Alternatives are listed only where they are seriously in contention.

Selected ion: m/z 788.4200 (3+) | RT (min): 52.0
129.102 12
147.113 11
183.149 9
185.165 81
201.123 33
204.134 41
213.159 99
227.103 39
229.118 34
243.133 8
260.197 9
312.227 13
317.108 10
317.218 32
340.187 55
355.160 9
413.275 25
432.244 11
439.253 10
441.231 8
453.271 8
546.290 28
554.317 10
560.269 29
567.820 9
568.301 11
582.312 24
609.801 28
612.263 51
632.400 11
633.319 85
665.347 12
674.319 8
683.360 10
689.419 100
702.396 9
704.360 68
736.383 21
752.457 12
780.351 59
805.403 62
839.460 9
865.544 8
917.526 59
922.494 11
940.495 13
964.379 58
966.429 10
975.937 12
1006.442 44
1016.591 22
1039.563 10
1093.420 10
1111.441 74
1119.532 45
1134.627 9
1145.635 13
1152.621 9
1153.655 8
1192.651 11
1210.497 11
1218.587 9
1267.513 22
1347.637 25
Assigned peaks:
y1 +K: 147.113
y2 +L: 260.197
y6: 632.400
y7 +G: 689.419
y9 +EV: 917.526
y10 +V: 1016.591
y11 +E: 1145.635
b4: 355.160
b6 +EQ: 612.263
b8 +PA: 780.351
b10 +PE: 1006.442
b11 +L: 1119.532
b12 +V: 1218.587
b13 +E: 1347.637
y1-H2O: 129.102
internal PEL: 340.187
internal PELV: 439.253
Peptide: PGEAEQPAPELVEVEVGSTALLK
How sure: very likely, 90%
Other contenders: none close
Mods: none
Calculated mass: 2362.2268 Da
Mass error: +4.8 ppm
Intensity explained: 32%
Cleavages seen: 12 of 22
From protein: Cell surface glycoprotein MUC18 (MCAM, P43121)
Species: Homo sapiens
Measured neutral mass: 2362.238 Da
Residues the ladder does not order: P1-A4, E5-Q6, P7-A8, P9-E10, E15-V16, S18-L21

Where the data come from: Species: Homo sapiens. The technique used to fragment the peptides was HCD.